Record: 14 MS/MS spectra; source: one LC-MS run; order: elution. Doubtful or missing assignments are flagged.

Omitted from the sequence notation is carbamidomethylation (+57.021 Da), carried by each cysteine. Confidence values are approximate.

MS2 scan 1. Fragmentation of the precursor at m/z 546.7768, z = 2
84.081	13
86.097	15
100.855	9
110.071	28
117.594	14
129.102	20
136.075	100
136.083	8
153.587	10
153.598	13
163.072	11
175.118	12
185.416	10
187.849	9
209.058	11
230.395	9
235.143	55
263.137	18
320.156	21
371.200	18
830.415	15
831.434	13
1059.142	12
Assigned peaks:
mz,ion
371.200,y3
830.415,y8
263.137,b2
320.156,b3
129.102,y1-H2O
235.143,a2
84.081,immonium K-NH3
110.071,immonium H
136.075,immonium Y
Peptide candidates:
  VYGVMTAHSK (0.90)
Modifications: none; Matched intensity: 65%; Protein: histidine kinase (NITMOv2_3256, A0A0K2GFC2)

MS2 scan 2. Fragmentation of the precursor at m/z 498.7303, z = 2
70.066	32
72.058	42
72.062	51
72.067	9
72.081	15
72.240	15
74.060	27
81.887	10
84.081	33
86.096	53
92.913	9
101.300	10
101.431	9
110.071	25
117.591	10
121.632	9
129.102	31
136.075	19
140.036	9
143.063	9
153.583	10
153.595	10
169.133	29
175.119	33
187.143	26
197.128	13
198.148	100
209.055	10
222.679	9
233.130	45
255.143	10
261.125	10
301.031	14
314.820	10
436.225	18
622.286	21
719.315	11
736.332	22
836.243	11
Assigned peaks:
mz,ion
175.119,y1
436.225,y3
622.286,y5
736.332,y6
261.125,b2
719.315,y6-NH3
197.128,b2-CH4SO
233.130,a2
86.096,immonium L/I
Peptide candidates:
  M[Oxidation]LNGEFNR (0.99)
Modifications: oxidation on M1; Matched intensity: 27%; Protein: S-transferase (yqjG, A0A0K2GH94)

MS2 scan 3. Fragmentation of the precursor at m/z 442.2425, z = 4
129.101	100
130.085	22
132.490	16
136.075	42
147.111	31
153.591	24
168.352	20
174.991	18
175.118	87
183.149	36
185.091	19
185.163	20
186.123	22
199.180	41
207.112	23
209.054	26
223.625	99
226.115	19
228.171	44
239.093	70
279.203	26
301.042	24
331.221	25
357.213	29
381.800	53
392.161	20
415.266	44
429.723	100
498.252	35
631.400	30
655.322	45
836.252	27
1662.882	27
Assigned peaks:
mz,ion
175.118,y1
331.221,y2
223.625,y3 2+
429.723,y7 2+
498.252,y8 2+
226.115,b2-H2O
Peptide candidates:
  KDTTVIIHPLSDDRR (0.90)
Modifications: none; Matched intensity: 29%; Protein: Protein CbbQ (cbbQ, A0A0K2GIM7)

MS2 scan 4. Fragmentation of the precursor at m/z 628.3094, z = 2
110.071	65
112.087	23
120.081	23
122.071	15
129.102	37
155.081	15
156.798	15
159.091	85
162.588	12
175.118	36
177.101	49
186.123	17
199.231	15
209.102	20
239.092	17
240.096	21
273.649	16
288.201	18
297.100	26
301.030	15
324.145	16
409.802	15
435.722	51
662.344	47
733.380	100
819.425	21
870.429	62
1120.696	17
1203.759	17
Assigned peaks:
mz,ion
175.118,y1
662.344,y6
733.380,y7
435.722,y8 2+
209.102,internal HA
324.145,internal WH
110.071,immonium H
112.087,immonium R-NH3
159.091,immonium W
Peptide candidates:
  GAAWHASLGTER (0.90)
Modifications: none; Matched intensity: 50%; Protein: Formate dehydrogenase, beta subunit (fdsB, A0A0K2GGX0)

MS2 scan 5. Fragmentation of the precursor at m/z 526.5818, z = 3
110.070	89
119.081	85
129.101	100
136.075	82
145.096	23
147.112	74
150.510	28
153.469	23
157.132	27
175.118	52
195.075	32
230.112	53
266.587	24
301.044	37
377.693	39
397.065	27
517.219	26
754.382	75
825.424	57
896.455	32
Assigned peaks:
mz,ion
147.112,y1
754.382,y7
377.693,y7 2+
825.424,y8
896.455,y9
230.112,b2
129.101,y1-H2O
110.070,immonium H
136.075,immonium Y
Peptide candidates:
  TQYGMTAAGGQDHLK (0.90)
Modifications: none; Matched intensity: 61%; Protein: Serine-glyoxylate transaminase (sgaA, A0A0K2GGS4)

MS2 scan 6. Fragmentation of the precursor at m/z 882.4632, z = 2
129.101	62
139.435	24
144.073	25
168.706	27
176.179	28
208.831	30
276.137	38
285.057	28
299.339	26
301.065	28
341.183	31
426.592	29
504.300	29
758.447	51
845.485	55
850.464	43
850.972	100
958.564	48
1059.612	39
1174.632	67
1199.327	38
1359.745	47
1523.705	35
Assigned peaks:
mz,ion
758.447,y7
845.485,y8
958.564,y9
1059.612,y10
1174.632,y11
1359.745,y13
276.137,b2
341.183,b3-CH4SO
850.464,prec-CH4SO 2+
Peptide candidates:
  M[Oxidation]KEGKDTISVTGNVLR (0.90)
Modifications: oxidation on M1; Matched intensity: 45%; Protein: Isocitrate dehydrogenase [NADP] (idh, A0A0K2G8E9)

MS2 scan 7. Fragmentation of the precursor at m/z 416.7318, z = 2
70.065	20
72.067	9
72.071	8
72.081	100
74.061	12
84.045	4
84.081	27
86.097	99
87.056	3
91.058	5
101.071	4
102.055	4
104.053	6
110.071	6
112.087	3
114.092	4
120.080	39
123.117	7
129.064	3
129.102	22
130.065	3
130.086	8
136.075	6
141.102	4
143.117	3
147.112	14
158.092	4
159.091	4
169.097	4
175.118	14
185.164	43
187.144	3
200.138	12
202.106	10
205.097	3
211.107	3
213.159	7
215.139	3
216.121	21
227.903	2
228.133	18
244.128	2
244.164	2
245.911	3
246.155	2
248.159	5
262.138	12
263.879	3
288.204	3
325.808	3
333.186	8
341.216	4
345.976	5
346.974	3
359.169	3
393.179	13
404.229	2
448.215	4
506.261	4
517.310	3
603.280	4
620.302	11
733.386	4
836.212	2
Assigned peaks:
mz,ion
147.112,y1
262.138,y2
393.179,y3
506.261,y4
620.302,y5
733.386,y6
213.159,b2
129.102,y1-H2O
130.086,y1-NH3
244.128,y2-H2O
603.280,y5-NH3
185.164,a2
200.138,internal LN-CO
228.133,internal LN
341.216,internal LNL
72.081,immonium V
84.081,immonium K-NH3
86.097,immonium L/I
87.056,immonium N
104.053,immonium M
Peptide candidates:
  VLNLMDK (0.99)
Modifications: none; Matched intensity: 61%; Protein: Radical SAM core domain-containing protein (NITMOv2_1729, A0A0K2GBA0)
Another precursor seems to contribute: KGAFILTADGTR, charge 3, m/z 417.23; its peaks: y1 175.118, y3 333.186, b4 404.229, y4 448.215, b5 517.310

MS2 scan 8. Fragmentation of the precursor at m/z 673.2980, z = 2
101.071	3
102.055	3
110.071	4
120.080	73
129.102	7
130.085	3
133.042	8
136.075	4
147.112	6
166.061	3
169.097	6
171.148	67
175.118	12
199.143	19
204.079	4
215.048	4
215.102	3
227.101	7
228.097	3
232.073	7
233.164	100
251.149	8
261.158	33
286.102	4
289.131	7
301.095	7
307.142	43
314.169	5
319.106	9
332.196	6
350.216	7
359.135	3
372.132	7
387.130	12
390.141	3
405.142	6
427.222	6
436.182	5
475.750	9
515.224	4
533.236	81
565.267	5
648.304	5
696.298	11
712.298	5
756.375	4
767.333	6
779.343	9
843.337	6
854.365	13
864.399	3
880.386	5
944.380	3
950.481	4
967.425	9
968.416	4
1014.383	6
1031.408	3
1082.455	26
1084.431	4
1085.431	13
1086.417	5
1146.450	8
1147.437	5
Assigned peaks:
mz,ion
147.112,y1
307.142,y2
436.182,y3
533.236,y4
696.298,y5
767.333,y6
854.365,y7
1085.431,y9
261.158,b2
332.196,b3
129.102,y1-H2O
130.085,y1-NH3
289.131,y2-H2O
515.224,y4-H2O
233.164,a2
204.079,internal AC-CO
227.101,internal PE
232.073,internal AC
301.095,internal ACS-H2O
319.106,internal ACS
387.130,internal PEC
390.141,internal ACSA
102.055,immonium E
120.080,immonium F
133.042,immonium C(cam)
136.075,immonium Y
Peptide candidates:
  FIACSAYPECK (0.99)
Modifications: only the fixed ones; Matched intensity: 61%; Protein: DNA topoisomerase 1 (topA, A0A0K2G8P4)

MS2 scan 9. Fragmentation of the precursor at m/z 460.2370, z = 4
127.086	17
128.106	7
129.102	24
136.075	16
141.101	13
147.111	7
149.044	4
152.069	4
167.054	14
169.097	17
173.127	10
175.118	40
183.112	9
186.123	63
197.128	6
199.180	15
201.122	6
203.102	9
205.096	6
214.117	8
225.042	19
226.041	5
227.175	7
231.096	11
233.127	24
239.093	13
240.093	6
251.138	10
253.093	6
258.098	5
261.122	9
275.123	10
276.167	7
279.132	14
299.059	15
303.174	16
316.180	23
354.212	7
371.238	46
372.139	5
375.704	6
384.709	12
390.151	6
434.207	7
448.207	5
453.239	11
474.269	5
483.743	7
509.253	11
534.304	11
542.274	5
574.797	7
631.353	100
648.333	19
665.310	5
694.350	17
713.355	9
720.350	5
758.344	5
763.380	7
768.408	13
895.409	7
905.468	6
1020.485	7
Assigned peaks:
mz,ion
175.118,y1
371.238,y3
186.123,y3 2+
534.304,y4
631.353,y5
316.180,y5 2+
768.408,y6
384.709,y6 2+
905.468,y7
453.239,y7 2+
1020.485,y8
574.797,y9 2+
648.333,y10 2+
763.380,y12 2+
509.253,y12 3+
542.274,y13 3+
214.117,b2
354.212,y3-NH3
173.127,internal VT-CO
183.112,internal VT-H2O
197.128,internal PV
201.122,internal VT
203.102,internal TE-CO
231.096,internal TE
233.127,internal PY-CO
253.093,internal DH
261.122,internal PY
275.123,internal HH
276.167,internal FK
390.151,internal DHH
136.075,immonium Y
Peptide candidates:
  NVVTEFKDHHPYPVR (0.99)
Modifications: none; Matched intensity: 62%; Protein: Glycosyltransferase 2-like domain-containing protein (NITMOv2_3506, A0A0K2GG16)

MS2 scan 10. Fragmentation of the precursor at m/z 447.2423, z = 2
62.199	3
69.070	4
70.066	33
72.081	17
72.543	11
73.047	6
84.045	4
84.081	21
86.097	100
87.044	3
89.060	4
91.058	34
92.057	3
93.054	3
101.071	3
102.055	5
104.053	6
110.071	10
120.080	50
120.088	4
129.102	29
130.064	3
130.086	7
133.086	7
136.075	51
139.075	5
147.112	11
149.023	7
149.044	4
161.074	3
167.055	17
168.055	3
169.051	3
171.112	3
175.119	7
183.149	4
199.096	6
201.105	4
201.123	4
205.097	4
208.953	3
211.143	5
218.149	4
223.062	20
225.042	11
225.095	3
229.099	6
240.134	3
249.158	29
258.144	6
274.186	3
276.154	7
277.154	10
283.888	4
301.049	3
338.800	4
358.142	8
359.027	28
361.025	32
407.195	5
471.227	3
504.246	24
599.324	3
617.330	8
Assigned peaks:
mz,ion
147.112,y1
276.154,y2
407.195,y3
504.246,y4
617.330,y5
277.154,b2
129.102,y1-H2O
130.086,y1-NH3
258.144,y2-H2O
599.324,y5-H2O
249.158,a2
183.149,internal LP-CO
201.105,internal PM-CO
211.143,internal LP
229.099,internal PM
358.142,internal PME
471.227,internal LPME
70.066,immonium P
84.045,immonium E-H2O
84.081,immonium K-NH3
86.097,immonium L/I
102.055,immonium E
104.053,immonium M
136.075,immonium Y
Peptide candidates:
  IYLPMEK (0.99)
Modifications: none; Matched intensity: 53%; Protein: Pup--protein ligase (pafA, A0A0K2GG80)

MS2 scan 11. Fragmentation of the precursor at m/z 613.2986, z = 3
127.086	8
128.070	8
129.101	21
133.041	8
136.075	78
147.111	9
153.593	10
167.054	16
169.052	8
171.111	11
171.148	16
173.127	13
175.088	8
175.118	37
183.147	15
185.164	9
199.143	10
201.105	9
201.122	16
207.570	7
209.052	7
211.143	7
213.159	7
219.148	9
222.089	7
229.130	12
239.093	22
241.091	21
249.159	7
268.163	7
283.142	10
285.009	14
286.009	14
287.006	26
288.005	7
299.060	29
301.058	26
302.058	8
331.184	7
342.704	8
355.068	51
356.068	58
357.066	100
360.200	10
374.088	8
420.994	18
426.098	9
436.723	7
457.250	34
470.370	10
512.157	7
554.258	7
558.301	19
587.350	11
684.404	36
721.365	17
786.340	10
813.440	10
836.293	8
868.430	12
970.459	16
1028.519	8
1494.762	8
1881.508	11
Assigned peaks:
mz,ion
175.118,y1
360.200,y3
457.250,y4
229.130,y4 2+
558.301,y5
721.365,y6
868.430,y7
786.340,b7
970.459,b9
249.159,a2
136.075,immonium Y
Peptide candidates:
  YLGEHEGIAFYTPGQR (0.90)
Modifications: none; Matched intensity: 24%; Protein: tRNA-specific 2-thiouridylase MnmA (mnmA, A0A0K2G703)

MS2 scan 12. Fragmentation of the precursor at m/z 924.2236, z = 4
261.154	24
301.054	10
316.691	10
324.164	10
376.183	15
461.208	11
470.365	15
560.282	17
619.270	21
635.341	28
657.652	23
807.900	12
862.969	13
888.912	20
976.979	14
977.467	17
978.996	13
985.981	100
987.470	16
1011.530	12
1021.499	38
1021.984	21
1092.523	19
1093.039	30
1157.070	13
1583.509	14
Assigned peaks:
mz,ion
261.154,y3
376.183,y4
619.270,y6
888.912,y16 2+
985.981,y18 2+
657.652,y18 3+
1021.499,y19 2+
1092.523,y21 2+
635.341,b14 2+
976.979,y18-H2O 2+
977.467,y18-NH3 2+
560.282,internal PPHEV
Peptide candidates:
  KKPGGASTGLAATELQAAAPPHEVAELHQTIDQDGGK (0.60)

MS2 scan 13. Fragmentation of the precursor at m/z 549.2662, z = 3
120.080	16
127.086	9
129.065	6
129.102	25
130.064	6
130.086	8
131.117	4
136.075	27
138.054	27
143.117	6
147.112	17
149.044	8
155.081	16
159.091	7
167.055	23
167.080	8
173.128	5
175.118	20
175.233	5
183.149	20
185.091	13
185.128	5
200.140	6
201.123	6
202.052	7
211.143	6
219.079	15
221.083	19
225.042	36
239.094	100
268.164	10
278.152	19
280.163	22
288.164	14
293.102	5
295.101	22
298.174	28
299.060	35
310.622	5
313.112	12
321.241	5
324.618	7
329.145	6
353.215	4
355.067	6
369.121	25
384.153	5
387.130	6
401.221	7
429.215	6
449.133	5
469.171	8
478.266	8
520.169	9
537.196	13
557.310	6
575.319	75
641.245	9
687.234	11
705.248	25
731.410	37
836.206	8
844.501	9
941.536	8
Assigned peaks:
mz,ion
147.112,y1
278.152,y2
478.266,y4
575.319,y5
288.164,y5 2+
731.410,y7
844.501,y8
941.536,y9
219.079,b2
520.169,b5
705.248,b7
129.102,y1-H2O
130.086,y1-NH3
557.310,y5-H2O
155.081,b2-CH4SO
387.130,b4-H2O
641.245,b7-CH4SO
687.234,b7-H2O
268.164,internal GPL
280.163,internal PSI-H2O
298.174,internal PSI
429.215,internal PSIM
449.133,internal M[Oxidation]EGD
Peptide candidates:
  AM[Oxidation]EGDQGPLGVPSIMK (0.99)
Modifications: oxidation on M2; Matched intensity: 41%; Protein: Elongation factor Tu (tufB, A0A0K2G9S8)

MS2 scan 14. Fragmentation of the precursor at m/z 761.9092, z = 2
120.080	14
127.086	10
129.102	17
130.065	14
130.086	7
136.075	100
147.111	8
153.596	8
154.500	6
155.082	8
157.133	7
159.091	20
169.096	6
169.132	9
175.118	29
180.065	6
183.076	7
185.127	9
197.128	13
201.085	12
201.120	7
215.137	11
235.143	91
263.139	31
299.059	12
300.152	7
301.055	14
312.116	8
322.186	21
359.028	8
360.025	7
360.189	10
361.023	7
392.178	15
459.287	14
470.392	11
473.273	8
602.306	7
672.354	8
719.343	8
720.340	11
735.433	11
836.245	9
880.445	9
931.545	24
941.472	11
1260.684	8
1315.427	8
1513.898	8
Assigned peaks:
mz,ion
147.111,y1
459.287,y4
735.433,y6
931.545,y8
1260.684,y11
263.139,b2
392.178,b3
129.102,y1-H2O
130.086,y1-NH3
235.143,a2
157.133,internal AL-CO
169.132,internal PV-CO
183.076,internal EA-H2O
185.127,internal AL
197.128,internal PV
201.085,internal EA
300.152,internal VEA
360.189,internal PVY
473.273,internal PVYL
136.075,immonium Y
Peptide candidates:
  YVEAEPVYLQALK (0.99)
Modifications: none; Matched intensity: 57%; Protein: Uncharacterized protein (NITMOv2_4807, A0A0K2GJP3)

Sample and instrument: Sample species: Nitrospira moscoviensis. Conditions of this sample: run type: fraction series; strain: M-1; genome: NZ_CP011801.1; material: cells; medium: NOB mineral salts medium with nitrite; setting: membrane bioreactor, steady state; extract: soluble protein fraction, high pH reversed-phase fractionated; fraction: high pH fraction 4. The proteins were cleaved with trypsin. The instrument used was Q Exactive.